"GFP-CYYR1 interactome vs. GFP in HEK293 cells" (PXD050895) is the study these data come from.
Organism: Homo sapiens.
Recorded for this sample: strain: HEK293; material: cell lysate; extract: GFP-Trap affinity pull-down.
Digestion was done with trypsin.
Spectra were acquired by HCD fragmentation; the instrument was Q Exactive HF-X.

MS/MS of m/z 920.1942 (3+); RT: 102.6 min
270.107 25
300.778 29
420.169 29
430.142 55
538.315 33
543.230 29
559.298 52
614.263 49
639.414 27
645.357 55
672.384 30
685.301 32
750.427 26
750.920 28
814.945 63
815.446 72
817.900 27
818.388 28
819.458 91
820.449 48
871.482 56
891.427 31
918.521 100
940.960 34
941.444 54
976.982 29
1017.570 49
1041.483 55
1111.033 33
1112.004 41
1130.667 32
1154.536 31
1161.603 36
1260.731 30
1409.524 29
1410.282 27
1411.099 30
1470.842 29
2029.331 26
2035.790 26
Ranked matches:
1. KAQLVVIAHDVDPIELVVFLPALCR - probable
Modifications: none
Calculated mass: 2757.5615 Da
Mass error: -0.3 ppm
Intensity explained: 43%
Cleavages seen: 10 of 24
From protein: Large ribosomal subunit protein eL8 (RPL7A, P62424)
Location: 151-175
Explained peaks:
918.521 y(8)
819.458 y(7)
815.446 b(15)^2 M+1
814.945 b(15)^2
871.482 b(16)^2
645.357 b(12)^2
559.298 y(5)
1017.570 y(9)
538.315 b(10)^2
1130.667 y(10)
672.384 y(6)
639.414 b(6)
750.427 b(14)^2